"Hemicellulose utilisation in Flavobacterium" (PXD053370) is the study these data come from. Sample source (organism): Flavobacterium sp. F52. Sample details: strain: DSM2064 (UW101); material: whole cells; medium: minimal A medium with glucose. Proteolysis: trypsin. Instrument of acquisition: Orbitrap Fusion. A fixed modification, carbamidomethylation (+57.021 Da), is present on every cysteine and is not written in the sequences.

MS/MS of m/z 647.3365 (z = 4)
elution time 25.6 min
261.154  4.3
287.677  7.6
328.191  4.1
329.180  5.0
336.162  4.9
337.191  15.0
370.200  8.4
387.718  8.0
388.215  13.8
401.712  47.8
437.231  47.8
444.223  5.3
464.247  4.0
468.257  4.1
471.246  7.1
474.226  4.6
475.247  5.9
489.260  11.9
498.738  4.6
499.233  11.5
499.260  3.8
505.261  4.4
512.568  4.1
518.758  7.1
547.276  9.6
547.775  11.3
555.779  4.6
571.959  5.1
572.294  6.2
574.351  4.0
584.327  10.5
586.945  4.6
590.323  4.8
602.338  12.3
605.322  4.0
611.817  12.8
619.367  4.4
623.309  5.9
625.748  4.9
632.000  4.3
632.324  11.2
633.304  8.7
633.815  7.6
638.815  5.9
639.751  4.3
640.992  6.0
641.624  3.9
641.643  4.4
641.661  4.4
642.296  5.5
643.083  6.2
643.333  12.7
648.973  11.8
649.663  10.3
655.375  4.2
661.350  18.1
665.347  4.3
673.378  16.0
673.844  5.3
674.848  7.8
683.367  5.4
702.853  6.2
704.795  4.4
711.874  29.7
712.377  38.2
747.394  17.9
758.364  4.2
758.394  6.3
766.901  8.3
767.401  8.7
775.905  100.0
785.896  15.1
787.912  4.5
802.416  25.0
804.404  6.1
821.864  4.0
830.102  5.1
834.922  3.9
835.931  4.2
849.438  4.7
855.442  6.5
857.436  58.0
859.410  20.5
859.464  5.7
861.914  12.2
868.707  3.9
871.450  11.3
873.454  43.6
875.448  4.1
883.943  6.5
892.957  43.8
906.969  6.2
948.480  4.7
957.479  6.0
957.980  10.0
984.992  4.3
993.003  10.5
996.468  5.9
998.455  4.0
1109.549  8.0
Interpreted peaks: y14++ at 775.905, y15++ at 857.436, b7++ at 401.712, b8++ at 437.231, y16++ at 892.957, b8 at 873.454, y12++ isotope at 712.377, y12++ at 711.874, b7 at 802.416, y7 at 859.410, y11++ at 661.350, y13++ at 747.394, b6 at 673.378, b6++ at 337.191, b3 at 388.215, y10++ at 611.817, y5 at 643.333, b5 at 602.338, b4 at 489.260, b10++ isotope at 547.775, y18++ at 993.003, b5-H2O at 584.327, y17++ isotope at 957.980, b10++ at 547.276, y14-NH3++ at 767.401, b3-H2O at 370.200, y14-H2O++ at 766.901, y9 at 1109.549, b4-H2O at 471.246, b9++ at 518.758, b8-H2O at 855.442, y16-H2O++ at 883.943, y15+++ isotope at 572.294, parent-NH3++++ at 643.083, y17++ at 957.479, y8 at 996.468, b13-H2O++ at 673.844, y15+++ at 571.959, internal-GATV at 329.180, y17-H2O++ at 948.480, y8++ at 498.738, b6-H2O at 655.375, y6 at 758.364, b6-H2O++ at 328.191
Likeliest peptide: HIHTLAEAYGATVILHTDHCAKK - 99%
Elemental formula: C114H180N34O33S
Monoisotopic mass: 2585.3173 Da
Precursor mass error: -0.1 ppm
Protein: Fructose-bisphosphate aldolase (fbaA, A0A1G5AYS1)
Position in protein: 89-111
Neutral mass: 2585.317 Da
Order not fixed by the main ion series: H1-H3, H19-K23